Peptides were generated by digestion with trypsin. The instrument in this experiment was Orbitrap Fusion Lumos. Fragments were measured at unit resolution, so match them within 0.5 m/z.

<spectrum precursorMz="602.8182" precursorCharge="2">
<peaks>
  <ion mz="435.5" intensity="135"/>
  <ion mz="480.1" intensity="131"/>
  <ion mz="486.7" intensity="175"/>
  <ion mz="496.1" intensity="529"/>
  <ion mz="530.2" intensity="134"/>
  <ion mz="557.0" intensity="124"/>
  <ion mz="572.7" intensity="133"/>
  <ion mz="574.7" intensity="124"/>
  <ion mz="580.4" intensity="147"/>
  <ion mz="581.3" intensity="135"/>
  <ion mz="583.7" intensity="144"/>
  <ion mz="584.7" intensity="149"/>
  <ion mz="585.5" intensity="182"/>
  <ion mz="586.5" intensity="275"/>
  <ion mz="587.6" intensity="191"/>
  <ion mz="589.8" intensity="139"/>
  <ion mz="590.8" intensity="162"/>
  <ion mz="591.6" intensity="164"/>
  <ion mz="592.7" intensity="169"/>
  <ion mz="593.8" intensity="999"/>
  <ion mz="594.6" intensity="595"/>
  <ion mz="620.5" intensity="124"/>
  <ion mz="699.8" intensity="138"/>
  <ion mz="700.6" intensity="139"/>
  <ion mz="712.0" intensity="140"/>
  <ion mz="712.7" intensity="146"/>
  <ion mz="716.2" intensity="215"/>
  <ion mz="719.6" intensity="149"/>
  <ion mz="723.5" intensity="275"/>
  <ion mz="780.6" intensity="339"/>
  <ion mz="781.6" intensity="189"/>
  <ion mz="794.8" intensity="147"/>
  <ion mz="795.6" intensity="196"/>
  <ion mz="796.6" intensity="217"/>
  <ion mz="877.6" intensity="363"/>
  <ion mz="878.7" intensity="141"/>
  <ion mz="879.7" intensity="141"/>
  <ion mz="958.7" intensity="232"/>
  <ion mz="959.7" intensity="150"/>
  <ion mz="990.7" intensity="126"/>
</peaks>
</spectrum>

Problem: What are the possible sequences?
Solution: DVLGTVDQVMK 90%

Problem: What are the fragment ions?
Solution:
y5	620.5
y6	719.6
y8	877.6
y9	990.7
y9²⁺	496.1
b6	585.5
b7	700.6
precursor-H2O²⁺	593.8
y8 iso1	878.7

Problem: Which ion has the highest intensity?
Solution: Peak at m/z 593.8, assigned precursor-H2O²⁺: the whole peptide after loss of water.

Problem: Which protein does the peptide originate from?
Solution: 4-hydroxy-3-methylbut-2-en-1-yl diphosphate synthase (ferredoxin), chloroplastic (SELMODRAFT_149035, D8RQF1), residues 64 to 74 (not unique: other genes encoding it, 1).

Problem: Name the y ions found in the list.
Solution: y5, y6, y8 and y9.